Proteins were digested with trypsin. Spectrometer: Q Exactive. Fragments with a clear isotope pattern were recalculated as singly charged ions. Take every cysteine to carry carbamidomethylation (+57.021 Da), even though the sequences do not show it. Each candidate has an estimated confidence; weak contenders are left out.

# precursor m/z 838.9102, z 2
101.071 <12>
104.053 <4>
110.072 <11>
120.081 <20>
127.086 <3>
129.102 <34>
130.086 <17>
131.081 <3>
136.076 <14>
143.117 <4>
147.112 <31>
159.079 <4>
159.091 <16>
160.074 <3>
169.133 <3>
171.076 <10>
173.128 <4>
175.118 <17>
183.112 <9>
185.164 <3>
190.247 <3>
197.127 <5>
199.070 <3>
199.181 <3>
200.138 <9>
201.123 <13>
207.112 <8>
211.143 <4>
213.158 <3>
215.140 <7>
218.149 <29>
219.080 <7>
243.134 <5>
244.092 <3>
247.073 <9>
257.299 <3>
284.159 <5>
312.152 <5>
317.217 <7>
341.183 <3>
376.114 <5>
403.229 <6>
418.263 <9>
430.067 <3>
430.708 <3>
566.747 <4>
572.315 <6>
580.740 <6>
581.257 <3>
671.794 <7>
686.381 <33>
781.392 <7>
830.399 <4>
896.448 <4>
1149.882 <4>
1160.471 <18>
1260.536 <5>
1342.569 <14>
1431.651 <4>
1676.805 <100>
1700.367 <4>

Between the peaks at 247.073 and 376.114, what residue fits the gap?
The step is 129.041; glutamate (E) has residue mass 129.043 and matches it.

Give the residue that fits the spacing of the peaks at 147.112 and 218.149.
The difference is 71.037, which corresponds to alanine (A), residue mass 71.037.

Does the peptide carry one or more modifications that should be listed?
No, none to report.

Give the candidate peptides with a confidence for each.
DMEAEIRDAEVTVAK
How sure: 0.99

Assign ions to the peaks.
y1+ (147.112); y2+ (218.149); y3+ (317.217); y4+ (418.263); y14++ (781.392); b2+ (247.073); b3+ (376.114); b10+ (1160.471); b10++ (580.740); y1-H2O+ (129.102); y1-NH3+ (130.086); y2-H2O+ (200.138); y2-NH3+ (201.123); b12-H2O+ (1342.569); b12-H2O++ (671.794); a2+ (219.080); precursor-NH3++ (830.399); precursor+ (1676.805); Imm-M (104.053)

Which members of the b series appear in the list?
b2, b3 and b10.

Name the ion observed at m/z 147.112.
m/z 147.112, ion y1+, the last residue (K), charge 1+.

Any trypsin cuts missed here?
Count: 1. Location: after R7.

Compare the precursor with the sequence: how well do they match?
The expected m/z is 838.9116, making the error -1.7 ppm.